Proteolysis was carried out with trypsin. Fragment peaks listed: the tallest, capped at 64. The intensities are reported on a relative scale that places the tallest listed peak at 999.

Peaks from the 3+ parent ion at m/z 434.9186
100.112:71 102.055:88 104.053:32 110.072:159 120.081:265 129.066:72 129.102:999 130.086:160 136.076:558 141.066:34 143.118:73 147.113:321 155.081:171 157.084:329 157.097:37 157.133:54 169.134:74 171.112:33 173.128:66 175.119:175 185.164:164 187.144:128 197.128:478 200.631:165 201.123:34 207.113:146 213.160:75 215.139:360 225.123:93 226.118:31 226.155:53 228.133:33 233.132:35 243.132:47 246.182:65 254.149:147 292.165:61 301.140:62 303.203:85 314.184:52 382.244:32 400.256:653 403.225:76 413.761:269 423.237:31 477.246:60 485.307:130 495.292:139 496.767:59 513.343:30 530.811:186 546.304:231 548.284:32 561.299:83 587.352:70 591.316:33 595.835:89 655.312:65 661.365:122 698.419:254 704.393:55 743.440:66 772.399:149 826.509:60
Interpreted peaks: 147.11 y1 +K | 246.18 y2 +V | 303.20 y3 +G | 400.26 y4 +P | 200.63 y4^2 | 513.34 y5 +I | 698.42 y7 +GQ | 826.51 y8 +K | 413.76 y8^2 | 495.29 y9^2 +Y | 530.81 y10^2 +A | 587.35 y11^2 +L | 243.13 b2 +EL | 129.10 y1-H2O | 130.09 y1-NH3 | 382.24 y4-H2O | 225.12 b2-H2O | 772.40 b7-H2O | 102.06 a1 | 215.14 a2 | 155.08 int(PG) | 157.10 int(GV) | 254.15 int(PGV) | 292.17 int(YK) | 314.18 int(KGQ) | 477.25 int(YKGQ) | 136.08 imm. Y
Putative peptide: ELAYKGQIPGVK [99%]
Modified residues: none
Chemical formula: C60H99N15O17
Calculated monoisotopic mass: 1301.7343 Da
Precursor mass error: -0.3 ppm
Backbone bonds with an ion: 10 of 11
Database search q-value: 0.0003
Residues the ladder does not order: G6-Q7